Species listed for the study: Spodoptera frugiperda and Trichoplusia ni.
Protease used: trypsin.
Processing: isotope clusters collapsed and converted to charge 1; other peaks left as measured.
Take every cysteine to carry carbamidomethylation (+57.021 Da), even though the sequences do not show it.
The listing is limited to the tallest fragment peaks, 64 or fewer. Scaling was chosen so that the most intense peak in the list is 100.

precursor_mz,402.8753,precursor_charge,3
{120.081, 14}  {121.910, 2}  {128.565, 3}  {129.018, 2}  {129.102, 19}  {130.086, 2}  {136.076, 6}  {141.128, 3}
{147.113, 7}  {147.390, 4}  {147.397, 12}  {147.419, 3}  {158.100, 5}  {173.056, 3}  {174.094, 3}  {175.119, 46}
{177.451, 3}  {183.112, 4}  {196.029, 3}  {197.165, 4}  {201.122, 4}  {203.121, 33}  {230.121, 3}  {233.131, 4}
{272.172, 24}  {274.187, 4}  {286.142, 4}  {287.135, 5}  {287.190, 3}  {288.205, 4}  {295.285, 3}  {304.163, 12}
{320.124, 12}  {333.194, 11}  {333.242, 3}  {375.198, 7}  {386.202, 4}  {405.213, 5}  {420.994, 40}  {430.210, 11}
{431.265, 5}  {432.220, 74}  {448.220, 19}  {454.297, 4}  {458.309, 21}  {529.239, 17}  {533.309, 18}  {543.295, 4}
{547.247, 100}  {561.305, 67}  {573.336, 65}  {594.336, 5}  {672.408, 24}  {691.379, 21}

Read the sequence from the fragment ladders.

The precursor m/z of 402.8753 at charge 3+ translates to a neutral mass of 1205.604 Da.

y ladder, read from the C-terminal end, beginning with water plus a proton (19.018):
y1 175.119: +156.101 = R
y2 304.163: +129.044 = E
y3 375.198: +71.035 = A
y4 432.220: +57.022 = G
y5 547.247: +115.027 = D
End of the y ladder to MH+: 659.36 = a gap of unknown composition

b series, reading in from the N-terminus, initial value a proton (1.007):
b? 333.194: +332.187 = a gap of unknown composition
b? 448.220: +115.026 = D
b? 561.305: +113.085 = L/I

Given the precursor mass, the b ion at 561.305 and the y ion at 547.247 break bonds that are 99.07 apart: V

What the steps support is <332.187>DLVDGAER; they leave the rest open. Any L could be I.

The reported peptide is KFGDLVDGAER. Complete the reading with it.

332.187 Da is KFG, whose residues add up to 332.185.
Whole peptide: calculated 1205.604 Da, measured 1205.604.

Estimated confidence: confident, 99%
What each peak is:
120.081 → imm. F
173.056 → int(GD)
175.119 → y1
286.142 → int(GDL)
287.135 → y2-NH3
304.163 → y2
320.124 → int(FGD)
333.194 → b3
375.198 → y3
430.210 → b4-H2O
432.220 → y4
448.220 → b4
529.239 → y5-H2O
533.309 → a5
543.295 → b5-H2O
547.247 → y5
561.305 → b5